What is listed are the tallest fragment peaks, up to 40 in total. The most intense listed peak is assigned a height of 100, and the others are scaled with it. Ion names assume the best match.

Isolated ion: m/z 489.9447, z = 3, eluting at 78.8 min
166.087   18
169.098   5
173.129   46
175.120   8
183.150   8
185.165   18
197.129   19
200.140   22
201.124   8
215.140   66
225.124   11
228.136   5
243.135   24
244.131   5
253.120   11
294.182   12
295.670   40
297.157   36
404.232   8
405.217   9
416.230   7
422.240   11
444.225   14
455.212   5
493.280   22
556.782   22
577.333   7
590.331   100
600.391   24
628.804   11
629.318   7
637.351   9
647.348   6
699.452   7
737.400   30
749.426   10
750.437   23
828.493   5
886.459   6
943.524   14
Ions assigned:
m/z 175.120: y1 +R
m/z 600.391: y5
m/z 699.452: y6 +V
m/z 828.493: y7 +E
m/z 943.524: y8 +D
m/z 577.333: y10(2+) +PL
m/z 201.124: b2 +SI
m/z 647.348: b12(2+)
m/z 200.140: y3-NH3(2+)
m/z 297.157: b3-H2O
m/z 173.129: a2
m/z 455.212: internal PLDE
Sequence: SINPLDEVPSKLR, secure, 99%
Formula: C64H110N18O21
Explained intensity: 26%
Cleavages seen: 7 of 12
Residues whose order the peaks leave open: S1-I2, P4-L5, P9-L12
Probably mixed in: ELFPAQFK/2 at m/z 490.27, with b2 243.135, y2 294.182, y3 422.240, y4 493.280, y5 590.331, y6 737.400

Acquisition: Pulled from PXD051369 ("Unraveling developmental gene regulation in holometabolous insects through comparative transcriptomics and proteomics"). Biological source: Bombyx mori. Proteolytic enzyme: trypsin. Mass spectrometer: Orbitrap Exploris 480. Fragmentation method: HCD.